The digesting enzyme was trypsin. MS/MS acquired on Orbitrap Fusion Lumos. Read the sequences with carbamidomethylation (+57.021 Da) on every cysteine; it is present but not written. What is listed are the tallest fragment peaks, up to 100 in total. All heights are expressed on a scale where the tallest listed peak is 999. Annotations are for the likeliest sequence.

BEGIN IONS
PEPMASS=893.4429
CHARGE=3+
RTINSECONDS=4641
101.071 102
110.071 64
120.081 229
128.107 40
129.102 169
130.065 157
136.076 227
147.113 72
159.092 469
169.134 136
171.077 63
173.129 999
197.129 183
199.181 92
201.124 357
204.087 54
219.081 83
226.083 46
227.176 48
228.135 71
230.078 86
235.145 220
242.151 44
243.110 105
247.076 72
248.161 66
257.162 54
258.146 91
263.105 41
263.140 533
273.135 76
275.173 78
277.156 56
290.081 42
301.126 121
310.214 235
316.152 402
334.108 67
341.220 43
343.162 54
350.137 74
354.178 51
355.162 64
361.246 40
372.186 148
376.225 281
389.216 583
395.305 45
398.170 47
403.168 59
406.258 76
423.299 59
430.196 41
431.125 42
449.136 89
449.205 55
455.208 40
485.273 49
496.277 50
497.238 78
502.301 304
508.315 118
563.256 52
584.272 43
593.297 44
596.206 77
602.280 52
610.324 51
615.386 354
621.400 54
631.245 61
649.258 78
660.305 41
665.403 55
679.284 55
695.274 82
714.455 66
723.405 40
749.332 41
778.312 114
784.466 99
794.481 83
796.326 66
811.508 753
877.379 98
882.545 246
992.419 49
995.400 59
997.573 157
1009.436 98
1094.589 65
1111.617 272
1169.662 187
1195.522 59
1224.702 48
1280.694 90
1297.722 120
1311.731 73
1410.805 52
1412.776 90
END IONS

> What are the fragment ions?
ion	m/z
y_1 +K	147.11
y_2 +Q	275.17
y_3 +N	389.22
y_4 +I	502.30
y_5 +L	615.39
y_6 +V	714.46
y_7 +P	811.51
y_7 2+	406.26
y_8 +A	882.55
y_9 +D	997.57
y_10 +N	1111.62
y_11 +L	1224.70
y_12 +S	1311.73
y_13 +T	1412.78
b_2 +TV	201.12
b_3 +D	316.15
b_6 +MSD	649.26
b_7 +F	796.33
b_9 +VN	1009.44
b_10 +W	1195.52
y_1-H2O	129.10
y_2-H2O	257.16
y_2-NH3	258.15
y_3-NH3	372.19
y_4-NH3	485.27
y_7-NH3	794.48
y_10-NH3	1094.59
b_6-H2O	631.25
b_7-H2O	778.31
b_8-H2O	877.38
a_2	173.13
int(PV-CO)	169.13
int(PV)	197.13
int(LI-CO)	199.18
int(MS)	219.08
int(LI)	227.18
int(LN)	228.14
int(ND)	230.08
int(NQ)	243.11
int(DM)	247.08
int(DF)	263.11
int(PVL)	310.21
int(DMS)	334.11
int(LIN)	341.22
int(LND)	343.16
int(SDF)	350.14
int(NDAP)	398.17
int(PVLI)	423.30
int(SLND)	430.20
int(DMSD)	449.14
int(SDFV)	449.21
int(PVLINQ)	665.40
immonium Q	101.07
immonium F	120.08
immonium W	159.09

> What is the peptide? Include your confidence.
TVDMSDFVNWATSLNDAPVLINQK, very strong, 99%
Probably co-isolated: VYLIQGTQVYIFLTK/2 at m/z 893.51, with y_2 248.16, b_2 263.14, y_3 361.25, b_3 376.23, y_4 508.32, y_5 621.40, y_6 784.47, y_10 1169.66, y_11 1297.72, y_12 1410.81